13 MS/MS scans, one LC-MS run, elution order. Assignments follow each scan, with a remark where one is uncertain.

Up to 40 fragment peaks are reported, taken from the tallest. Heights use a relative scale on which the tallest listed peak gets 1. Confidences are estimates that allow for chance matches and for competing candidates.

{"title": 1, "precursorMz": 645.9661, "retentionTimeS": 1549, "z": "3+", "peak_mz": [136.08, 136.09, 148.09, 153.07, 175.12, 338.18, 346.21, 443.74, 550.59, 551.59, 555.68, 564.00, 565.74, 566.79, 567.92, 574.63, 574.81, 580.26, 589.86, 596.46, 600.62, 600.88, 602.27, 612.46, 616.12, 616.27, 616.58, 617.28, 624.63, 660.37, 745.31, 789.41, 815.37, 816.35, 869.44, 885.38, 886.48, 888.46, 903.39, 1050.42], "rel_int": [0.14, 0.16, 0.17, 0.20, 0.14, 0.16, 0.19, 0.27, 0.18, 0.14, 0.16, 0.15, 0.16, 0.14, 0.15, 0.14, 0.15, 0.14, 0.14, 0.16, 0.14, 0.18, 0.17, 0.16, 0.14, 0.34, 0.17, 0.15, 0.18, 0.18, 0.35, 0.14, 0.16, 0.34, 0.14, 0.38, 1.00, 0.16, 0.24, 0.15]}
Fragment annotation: {"y3 +AQK": 346.21, "y6 +NTV": 660.37, "y7 +E": 789.41, "y8 +P": 886.48, "y8^2": 443.74, "b5": 616.27, "b6 +Q[+0.9840]": 745.31, "b7 +A": 816.35, "b8 +S": 903.39, "b9 +M[+15.9949]": 1050.42, "y8-17": 869.44, "b8-18": 885.38, "precursor-64^3": 624.63}
Peptide: ERNTDQ[+0.9840]ASM[+15.9949]PENTVAQK
Posterior probability: 85%
Competing matches: ERN[+0.9840]TDQASM[+15.9949]PENTVAQK (10%)
Backbone bonds with an ion: 8 of 16

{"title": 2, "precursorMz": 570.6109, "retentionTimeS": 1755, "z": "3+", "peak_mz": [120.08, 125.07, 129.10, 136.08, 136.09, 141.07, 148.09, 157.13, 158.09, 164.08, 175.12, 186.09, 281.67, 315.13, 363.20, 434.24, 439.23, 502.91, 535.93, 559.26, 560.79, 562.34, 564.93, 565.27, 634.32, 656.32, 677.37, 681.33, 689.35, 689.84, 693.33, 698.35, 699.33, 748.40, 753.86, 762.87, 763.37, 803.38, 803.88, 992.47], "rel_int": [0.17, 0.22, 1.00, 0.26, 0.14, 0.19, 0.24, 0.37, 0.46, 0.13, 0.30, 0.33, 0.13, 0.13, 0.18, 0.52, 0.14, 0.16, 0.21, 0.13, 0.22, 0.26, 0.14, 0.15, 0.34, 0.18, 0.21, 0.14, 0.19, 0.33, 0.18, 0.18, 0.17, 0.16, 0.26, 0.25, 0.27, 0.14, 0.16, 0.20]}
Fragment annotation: {"y1 +R": 175.12, "y3 +ST": 363.20, "y4 +A": 434.24, "y5 +K": 562.34, "y5^2": 281.67, "y6 +D": 677.37, "y7 +A": 748.40, "y8^2 +Q[+0.9840]": 439.23, "y9 +D": 992.47, "y10^2 +K": 560.79, "y11^2 +F": 634.32, "y12^2 +Q": 698.35, "y13^2 +E": 762.87, "b2 +NA": 186.09, "b3 +E": 315.13, "y12-18^2": 689.35, "y12-17^2": 689.84, "y13-18^2": 753.86, "a2": 158.09, "precursor-17^3": 564.93, "imm(F)": 120.08, "y13^2 iso1": 763.37}
Peptide: NAEQFKDQ[+0.9840]ADKASTR
Posterior probability: 98%
Backbone bonds with an ion: 12 of 14

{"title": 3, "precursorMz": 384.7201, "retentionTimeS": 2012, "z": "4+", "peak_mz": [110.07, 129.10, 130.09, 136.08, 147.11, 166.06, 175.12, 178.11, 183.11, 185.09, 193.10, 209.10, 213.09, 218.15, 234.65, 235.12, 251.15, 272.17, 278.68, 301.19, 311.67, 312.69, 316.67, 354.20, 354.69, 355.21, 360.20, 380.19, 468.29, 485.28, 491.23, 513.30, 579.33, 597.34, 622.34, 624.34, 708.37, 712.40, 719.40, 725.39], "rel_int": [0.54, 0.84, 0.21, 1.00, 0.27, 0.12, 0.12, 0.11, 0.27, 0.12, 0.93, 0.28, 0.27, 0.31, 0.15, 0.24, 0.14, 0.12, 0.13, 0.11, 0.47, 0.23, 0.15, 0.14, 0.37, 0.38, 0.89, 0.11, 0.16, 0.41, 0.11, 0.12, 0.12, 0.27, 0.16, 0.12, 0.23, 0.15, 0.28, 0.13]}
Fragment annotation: {"y1 +K": 147.11, "y2 +A": 218.15, "y3 +H": 355.21, "y3^2": 178.11, "y4 +L": 468.29, "y4^2": 234.65, "y5 +E": 597.34, "y6 +Q": 725.39, "b4": 513.30, "b6 +AQ": 712.40, "y1-17": 130.09, "y5-18": 579.33, "y6-17": 708.37, "y6-18^2": 354.20, "y6-17^2": 354.69, "a1": 129.10, "imm(H)": 110.07}
Peptide: [+27.9949]-KKLDAQVQELHAK
Posterior probability: 55%
Competing matches: KK[+27.9949]LDAQVQELHAK (20%); K[+27.9949]KLDAQVQELHAK (15%)

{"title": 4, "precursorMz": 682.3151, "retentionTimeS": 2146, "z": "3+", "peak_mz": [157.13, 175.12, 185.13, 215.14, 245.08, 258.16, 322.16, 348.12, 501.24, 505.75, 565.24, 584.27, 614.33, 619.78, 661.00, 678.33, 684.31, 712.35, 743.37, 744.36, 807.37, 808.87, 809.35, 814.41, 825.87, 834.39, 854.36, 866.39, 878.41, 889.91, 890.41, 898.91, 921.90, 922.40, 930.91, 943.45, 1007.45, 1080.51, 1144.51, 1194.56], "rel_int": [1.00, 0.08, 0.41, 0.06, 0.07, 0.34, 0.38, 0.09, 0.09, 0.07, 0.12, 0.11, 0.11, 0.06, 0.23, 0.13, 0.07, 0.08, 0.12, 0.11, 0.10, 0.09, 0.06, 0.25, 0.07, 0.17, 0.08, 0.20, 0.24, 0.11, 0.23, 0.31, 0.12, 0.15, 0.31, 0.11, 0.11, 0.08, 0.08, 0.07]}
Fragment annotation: {"y1 +R": 175.12, "y2 +M[+15.9949]": 322.16, "y4 +QD": 565.24, "y5 +I": 678.33, "y6 +Q[+0.9840]": 807.37, "y7 +A": 878.41, "y8 +E": 1007.45, "y9 +H": 1144.51, "y12^2 +TKN": 744.36, "y13^2 +E": 808.87, "y14^2 +D": 866.39, "y15^2 +E": 930.91, "b2 +AL": 185.13, "b10^2": 584.27, "b11^2 +A": 619.78, "b12^2 +Q[+0.9840]": 684.31, "y2-64": 258.16, "y4-64": 501.24, "y5-64": 614.33, "y6-64": 743.37, "y7-64": 814.41, "y8-64": 943.45, "y9-64": 1080.51, "y10-64": 1194.56, "y12-64^2": 712.35, "y14-64^2": 834.39, "y15-64^2": 898.91, "y15-18^2": 921.90, "y15-17^2": 922.40, "a2": 157.13, "internal ED": 245.08}
Peptide: ALEDETKNHEAQ[+0.9840]IQDM[+15.9949]R
Posterior probability: 99%
Backbone bonds with an ion: 12 of 16

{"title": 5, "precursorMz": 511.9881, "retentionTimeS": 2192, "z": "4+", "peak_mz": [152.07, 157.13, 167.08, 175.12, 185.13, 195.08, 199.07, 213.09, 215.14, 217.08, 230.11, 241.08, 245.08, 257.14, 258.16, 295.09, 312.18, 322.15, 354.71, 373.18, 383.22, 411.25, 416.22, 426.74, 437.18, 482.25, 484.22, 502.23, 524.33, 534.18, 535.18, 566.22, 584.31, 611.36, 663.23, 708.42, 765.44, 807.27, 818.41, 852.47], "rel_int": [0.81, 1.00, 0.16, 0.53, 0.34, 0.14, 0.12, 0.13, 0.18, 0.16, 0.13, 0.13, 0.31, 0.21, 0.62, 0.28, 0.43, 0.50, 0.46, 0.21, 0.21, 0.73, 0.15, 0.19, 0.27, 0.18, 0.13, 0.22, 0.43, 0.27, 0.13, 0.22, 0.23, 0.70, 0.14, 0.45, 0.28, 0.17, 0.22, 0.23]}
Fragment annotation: {"y1 +R": 175.12, "y2 +M[+15.9949]": 322.15, "y3 +D": 437.18, "y4 +Q[+0.9840]": 566.22, "b2 +AL": 185.13, "y2-64": 258.16, "y3-64": 373.18, "y4-64": 502.23, "a2": 157.13}
Peptide: ALEDETKNHEAQIQ[+0.9840]DM[+15.9949]R
Posterior probability: 75%
Competing matches: something else (25%)

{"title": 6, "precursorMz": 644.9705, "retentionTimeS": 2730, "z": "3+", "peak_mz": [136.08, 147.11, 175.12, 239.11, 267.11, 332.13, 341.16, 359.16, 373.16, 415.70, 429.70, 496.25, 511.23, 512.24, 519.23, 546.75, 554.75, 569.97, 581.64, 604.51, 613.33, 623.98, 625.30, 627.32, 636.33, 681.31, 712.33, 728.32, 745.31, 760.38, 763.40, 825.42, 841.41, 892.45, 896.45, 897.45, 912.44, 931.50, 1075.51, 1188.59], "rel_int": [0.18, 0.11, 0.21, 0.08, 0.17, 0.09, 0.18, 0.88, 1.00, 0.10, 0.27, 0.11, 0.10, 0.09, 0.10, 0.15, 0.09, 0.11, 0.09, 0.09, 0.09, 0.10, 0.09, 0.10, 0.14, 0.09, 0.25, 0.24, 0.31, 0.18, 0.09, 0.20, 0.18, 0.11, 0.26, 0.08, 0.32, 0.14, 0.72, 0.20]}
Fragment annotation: none made
Peptide: no confident match

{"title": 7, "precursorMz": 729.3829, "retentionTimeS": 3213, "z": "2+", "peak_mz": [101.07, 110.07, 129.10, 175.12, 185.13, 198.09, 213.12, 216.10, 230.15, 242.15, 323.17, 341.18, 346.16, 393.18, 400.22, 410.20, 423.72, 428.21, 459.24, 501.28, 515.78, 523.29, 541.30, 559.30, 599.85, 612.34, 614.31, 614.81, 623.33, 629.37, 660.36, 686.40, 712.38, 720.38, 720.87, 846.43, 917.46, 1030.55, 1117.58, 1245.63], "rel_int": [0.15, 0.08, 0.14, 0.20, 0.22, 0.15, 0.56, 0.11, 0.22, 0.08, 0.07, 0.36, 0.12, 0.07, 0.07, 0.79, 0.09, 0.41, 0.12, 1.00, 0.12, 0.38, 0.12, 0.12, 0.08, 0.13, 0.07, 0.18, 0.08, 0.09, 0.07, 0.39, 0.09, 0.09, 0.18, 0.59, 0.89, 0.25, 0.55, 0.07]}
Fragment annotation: {"y1 +R": 175.12, "y4 +PTQ": 501.28, "y5 +K": 629.37, "y6 +G": 686.40, "y7 +C[+57.0215]": 846.43, "y7^2": 423.72, "y8 +A": 917.46, "y8^2": 459.24, "y9 +L": 1030.55, "y9^2": 515.78, "y10 +S": 1117.58, "y10^2": 559.30, "y11 +Q": 1245.63, "y11^2": 623.33, "b2 +[+27.9949]-AL": 213.12, "b3 +Q": 341.18, "b4 +S": 428.21, "b5 +L": 541.30, "b6 +A": 612.34, "y11-18^2": 614.31, "y11-17^2": 614.81, "b3-18": 323.17, "b4-18": 410.20, "b5-18": 523.29, "a2": 185.13, "a4": 400.22, "precursor-18^2": 720.38, "precursor-17^2": 720.87, "internal QS-18": 198.09, "internal QS": 216.10, "internal LQ": 242.15, "internal C[+57.0215]GK": 346.16, "imm(Q)": 101.07}
Peptide: [+27.9949]-ALQSLAC[+57.0215]GKPTQR
Posterior probability: 90%
Backbone bonds with an ion: 9 of 12

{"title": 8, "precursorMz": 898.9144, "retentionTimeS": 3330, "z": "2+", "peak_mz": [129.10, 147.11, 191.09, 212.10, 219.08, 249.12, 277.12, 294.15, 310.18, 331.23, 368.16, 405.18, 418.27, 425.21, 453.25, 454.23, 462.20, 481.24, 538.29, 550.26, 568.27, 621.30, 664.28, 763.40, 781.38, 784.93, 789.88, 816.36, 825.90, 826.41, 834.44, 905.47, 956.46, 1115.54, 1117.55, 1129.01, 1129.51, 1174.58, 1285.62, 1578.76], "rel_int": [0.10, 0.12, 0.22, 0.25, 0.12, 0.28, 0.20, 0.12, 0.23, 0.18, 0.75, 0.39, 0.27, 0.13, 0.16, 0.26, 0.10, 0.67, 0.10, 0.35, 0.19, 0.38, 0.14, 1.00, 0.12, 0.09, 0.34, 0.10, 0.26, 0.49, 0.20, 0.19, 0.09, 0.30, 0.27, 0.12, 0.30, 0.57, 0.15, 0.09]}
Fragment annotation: {"y1 +K": 147.11, "y2 +Y": 310.18, "y3 +D": 425.21, "y4 +L": 538.29, "y7 +PGA": 763.40, "y8 +A": 834.44, "y9 +A": 905.47, "y9^2": 453.25, "y11 +PD": 1117.55, "y12 +G": 1174.58, "y15 +P[+15.9949]YQ": 1578.76, "y15^2": 789.88, "b2 +M[+15.9949]A": 219.08, "y1-18": 129.10, "y13-17": 1285.62, "a2": 191.09, "internal P[+15.9949]Y-28": 249.12, "internal P[+15.9949]Y": 277.12, "internal P[+15.9949]YQ": 405.18, "internal PGALD": 454.23, "internal P[+15.9949]YQG": 462.20}
Peptide: M[+15.9949]AP[+15.9949]YQGPDAAPGALDYK
Posterior probability: 75%
Competing matches: something else (25%)

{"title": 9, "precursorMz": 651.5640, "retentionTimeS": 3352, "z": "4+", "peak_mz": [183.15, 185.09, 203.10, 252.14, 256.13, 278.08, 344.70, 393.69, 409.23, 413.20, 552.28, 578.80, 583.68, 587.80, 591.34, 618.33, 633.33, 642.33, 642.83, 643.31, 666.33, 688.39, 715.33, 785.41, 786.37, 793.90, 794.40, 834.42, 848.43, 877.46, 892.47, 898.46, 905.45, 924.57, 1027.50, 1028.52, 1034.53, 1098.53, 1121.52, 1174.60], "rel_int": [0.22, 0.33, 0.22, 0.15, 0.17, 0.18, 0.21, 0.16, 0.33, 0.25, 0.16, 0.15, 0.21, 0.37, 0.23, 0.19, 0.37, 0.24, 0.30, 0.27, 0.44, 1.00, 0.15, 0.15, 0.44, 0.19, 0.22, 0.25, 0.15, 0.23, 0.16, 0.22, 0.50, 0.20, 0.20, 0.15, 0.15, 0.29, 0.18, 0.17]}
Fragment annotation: {"y3 +PHR": 409.23, "y6 +PLS[+79.9663]": 786.37, "y6^2": 393.69, "y12^2": 715.33, "b7": 834.42, "b8 +A": 905.45, "b10^2 +PT": 552.28, "b11 +A": 1174.60, "b11^2": 587.80, "b15^2": 793.90, "y5-98": 591.34, "y6-98": 688.39, "y6-98^2": 344.70, "y7-98": 848.43, "y10-98": 1121.52, "y12-98^2": 666.33, "b11-18^2": 578.80, "a8": 877.46, "internal PLSD": 413.20, "b15^2 iso1": 794.40}
Peptide: KRDFASEAPTAPLSDAC[+57.0215]PLS[+79.9663]PHR
Posterior probability: 90%
Backbone bonds with an ion: 7 of 22

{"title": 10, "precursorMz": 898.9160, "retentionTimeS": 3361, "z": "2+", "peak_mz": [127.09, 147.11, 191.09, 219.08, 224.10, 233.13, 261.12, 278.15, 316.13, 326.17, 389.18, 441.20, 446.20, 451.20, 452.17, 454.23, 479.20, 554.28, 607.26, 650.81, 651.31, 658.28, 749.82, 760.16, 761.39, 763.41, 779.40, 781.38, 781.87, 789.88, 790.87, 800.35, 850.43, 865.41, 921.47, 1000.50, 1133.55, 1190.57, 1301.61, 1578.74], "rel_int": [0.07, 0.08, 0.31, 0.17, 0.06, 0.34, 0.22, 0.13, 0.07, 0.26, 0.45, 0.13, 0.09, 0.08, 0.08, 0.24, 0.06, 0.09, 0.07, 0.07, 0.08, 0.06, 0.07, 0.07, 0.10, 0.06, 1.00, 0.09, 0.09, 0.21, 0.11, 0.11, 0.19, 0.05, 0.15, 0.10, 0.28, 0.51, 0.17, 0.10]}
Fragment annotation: none made
Peptide: unidentified

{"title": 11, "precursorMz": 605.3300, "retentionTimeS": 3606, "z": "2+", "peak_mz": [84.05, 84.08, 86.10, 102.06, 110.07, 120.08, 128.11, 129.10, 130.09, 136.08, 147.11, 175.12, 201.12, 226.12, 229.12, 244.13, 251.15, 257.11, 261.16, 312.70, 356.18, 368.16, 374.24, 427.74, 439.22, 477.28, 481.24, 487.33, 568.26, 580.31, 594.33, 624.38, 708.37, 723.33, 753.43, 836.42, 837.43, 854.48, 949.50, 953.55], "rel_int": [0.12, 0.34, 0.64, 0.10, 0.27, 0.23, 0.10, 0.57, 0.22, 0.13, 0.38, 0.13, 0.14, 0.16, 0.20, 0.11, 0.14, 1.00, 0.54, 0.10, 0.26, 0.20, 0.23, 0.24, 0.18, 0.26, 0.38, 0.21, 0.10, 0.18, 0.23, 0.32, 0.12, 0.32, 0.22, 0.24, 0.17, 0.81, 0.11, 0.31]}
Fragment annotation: {"y1 +K": 147.11, "y2 +N": 261.16, "y3 +I": 374.24, "y4 +L": 487.33, "y5 +H": 624.38, "y5^2": 312.70, "y6 +E": 753.43, "y7 +T": 854.48, "y7^2": 427.74, "y8 +V": 953.55, "y8^2": 477.28, "b2 +[+27.9949]-EV": 257.11, "b3 +V": 356.18, "b6 +TEH": 723.33, "b7 +L": 836.42, "b8 +I": 949.50, "y1-18": 129.10, "y1-17": 130.09, "y2-17": 244.13, "b4-18": 439.22, "b5-18": 568.26, "a2": 229.12, "internal VT": 201.12, "internal HL": 251.15, "internal TEH": 368.16, "internal TEHL": 481.24, "imm(E-18)": 84.05, "imm(K-17)": 84.08, "imm(L/I)": 86.10, "imm(E)": 102.06, "imm(H)": 110.07}
Peptide: [+27.9949]-EVVTEHLINK
Posterior probability: 90%
Backbone bonds with an ion: 8 of 9

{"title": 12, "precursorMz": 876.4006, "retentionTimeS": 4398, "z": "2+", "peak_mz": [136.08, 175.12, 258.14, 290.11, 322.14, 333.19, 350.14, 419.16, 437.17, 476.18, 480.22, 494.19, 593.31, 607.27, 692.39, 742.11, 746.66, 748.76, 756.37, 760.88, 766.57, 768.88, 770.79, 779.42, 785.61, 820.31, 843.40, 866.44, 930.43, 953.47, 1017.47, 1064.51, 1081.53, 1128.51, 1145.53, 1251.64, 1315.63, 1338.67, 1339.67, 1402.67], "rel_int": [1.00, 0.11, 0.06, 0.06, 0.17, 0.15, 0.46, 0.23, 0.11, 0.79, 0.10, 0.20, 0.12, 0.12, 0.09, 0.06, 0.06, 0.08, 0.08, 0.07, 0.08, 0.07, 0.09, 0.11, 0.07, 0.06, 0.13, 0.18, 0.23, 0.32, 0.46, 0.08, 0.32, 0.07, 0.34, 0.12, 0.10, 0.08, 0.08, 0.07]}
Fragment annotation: {"y1 +R": 175.12, "y3 +SA": 333.19, "y4 +M[+15.9949]": 480.22, "y5 +L": 593.31, "y6 +Y": 756.37, "y7 +S": 843.40, "y8 +S": 930.43, "y9 +S": 1017.47, "y10 +Q": 1145.53, "y12 +GL": 1315.63, "y13 +S": 1402.67, "b3 +[+27.9949]-SAY": 350.14, "b4 +S": 437.17, "b5 +G": 494.19, "b6 +L": 607.27, "y8-64": 866.44, "y9-64": 953.47, "y10-64": 1081.53, "y10-17": 1128.51, "y12-64": 1251.64, "y13-64": 1338.67, "b4-18": 419.16, "b5-18": 476.18, "a3": 322.14, "internal SGL": 258.14, "imm(Y)": 136.08, "y13-64 iso1": 1339.67}
Peptide: [+27.9949]-SAYSGLQSSSYLM[+15.9949]SAR
Posterior probability: 85%
Competing matches: something else (15%)
Backbone bonds with an ion: 12 of 15

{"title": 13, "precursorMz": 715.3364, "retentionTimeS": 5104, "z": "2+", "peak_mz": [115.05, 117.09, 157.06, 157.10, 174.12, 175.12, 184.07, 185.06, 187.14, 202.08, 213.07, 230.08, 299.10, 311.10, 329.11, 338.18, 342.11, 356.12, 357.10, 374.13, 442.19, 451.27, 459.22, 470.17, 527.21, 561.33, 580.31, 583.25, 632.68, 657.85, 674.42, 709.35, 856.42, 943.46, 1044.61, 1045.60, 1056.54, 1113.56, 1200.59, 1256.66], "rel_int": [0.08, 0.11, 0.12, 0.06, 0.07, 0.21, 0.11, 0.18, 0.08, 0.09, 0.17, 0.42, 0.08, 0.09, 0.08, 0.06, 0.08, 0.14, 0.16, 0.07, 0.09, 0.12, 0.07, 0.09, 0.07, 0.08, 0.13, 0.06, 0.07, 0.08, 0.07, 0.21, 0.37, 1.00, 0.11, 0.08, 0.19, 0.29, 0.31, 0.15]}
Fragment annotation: {"y1 +R": 175.12, "y2 +Y": 338.18, "y3 +L": 451.27, "y4 +E": 580.31, "y5 +E": 709.35, "y6 +F": 856.42, "y7 +S": 943.46, "y8 +L": 1056.54, "y9 +G": 1113.56, "y10 +S": 1200.59, "b2 +NN[+0.9840]": 230.08, "b4 +SG": 374.13, "b3-18": 299.10, "b4-18": 356.12, "b4-17": 357.10, "a2": 202.08}
Peptide: NN[+0.9840]SGLSFEELYR
Posterior probability: 60%
Competing matches: N[+0.9840]NSGLSFEELYR (35%)

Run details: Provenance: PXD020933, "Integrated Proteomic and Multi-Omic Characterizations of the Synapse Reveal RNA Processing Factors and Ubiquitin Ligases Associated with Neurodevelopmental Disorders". Species in the dataset: Homo sapiens and Mus musculus. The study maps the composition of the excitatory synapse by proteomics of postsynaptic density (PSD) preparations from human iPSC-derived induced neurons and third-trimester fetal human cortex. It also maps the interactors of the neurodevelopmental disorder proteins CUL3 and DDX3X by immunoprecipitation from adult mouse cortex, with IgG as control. PSD fractionation (sucrose/Triton/deoxycholate) or antibody immunoprecipitation from cortex lysate; SDS-PAGE, gel slices trypsin-digested, peptides extracted, stage-tip desalting; nanoLC (EASY-nLC1200) on Q Exactive Plus Orbitrap. Conditions of this sample: material: cortex; genotype: wild type; treatment: immunoprecipitation with anti-CUL3; time: adult; extract: immunoprecipitate. Proteolytic enzyme: trypsin. Note that fragmentation was by HCD.